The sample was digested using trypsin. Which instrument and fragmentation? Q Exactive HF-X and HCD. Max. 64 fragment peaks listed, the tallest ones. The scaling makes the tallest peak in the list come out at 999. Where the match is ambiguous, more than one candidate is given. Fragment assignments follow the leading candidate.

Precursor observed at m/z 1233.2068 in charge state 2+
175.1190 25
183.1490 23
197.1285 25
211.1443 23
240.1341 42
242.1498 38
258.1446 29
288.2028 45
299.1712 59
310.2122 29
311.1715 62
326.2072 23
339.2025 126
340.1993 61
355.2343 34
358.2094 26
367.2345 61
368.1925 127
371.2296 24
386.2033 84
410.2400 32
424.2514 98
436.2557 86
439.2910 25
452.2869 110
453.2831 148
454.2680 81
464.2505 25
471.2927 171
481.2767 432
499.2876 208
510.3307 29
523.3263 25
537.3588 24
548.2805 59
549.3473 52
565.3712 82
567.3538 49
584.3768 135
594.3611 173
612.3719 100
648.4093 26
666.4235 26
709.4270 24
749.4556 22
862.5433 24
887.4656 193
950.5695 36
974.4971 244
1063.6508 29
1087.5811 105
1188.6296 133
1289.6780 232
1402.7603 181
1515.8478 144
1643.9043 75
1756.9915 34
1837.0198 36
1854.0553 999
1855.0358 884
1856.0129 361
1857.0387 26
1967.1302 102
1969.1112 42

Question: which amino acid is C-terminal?
Arginine (R).

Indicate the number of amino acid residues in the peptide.
The peptide is 23 residues long.

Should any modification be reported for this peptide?
None.

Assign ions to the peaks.
175.1190: y1 +R
288.2028: y2 +L
548.2805: y4 +ME
887.4656: y7 +PLE
974.4971: y8 +S
1087.5811: y9 +L
1188.6296: y10 +T
1289.6780: y11 +T
1402.7603: y12 +L
1515.8478: y13 +L
1643.9043: y14 +Q
1756.9915: y15 +L
1854.0553: y16 +P
1967.1302: y17 +I
242.1498: b3 +AGL
299.1712: b4 +G
386.2033: b5 +S
499.2876: b6 +I
612.3719: b7 +I
709.4270: b8 +P
950.5695: b10 +LQ
1063.6508: b11 +L
1837.0198: y16-NH3
368.1925: b5-H2O
481.2767: b6-H2O
594.3611: b7-H2O
358.2094: a5
471.2927: a6
584.3768: a7
183.1490: internal IP-CO
211.1443: internal IP
240.1341: internal LGS-H2O
258.1446: internal LGS
339.2025: internal PLQ
355.2343: internal LQL
371.2296: internal LGSI
452.2869: internal IPLQ
565.3712: internal PLQLL
666.4235: internal PLQLLT

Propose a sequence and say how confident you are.
AGLGSIIPLQLLTTLSPLEMELR
Match probability: 0.99

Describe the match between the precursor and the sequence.
Calculated m/z: 1233.2060; error: +0.6 ppm.

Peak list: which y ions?
y1, y2, y4, y7, y8, y9, y10, y11, y12, y13, y14, y15, y16 and y17.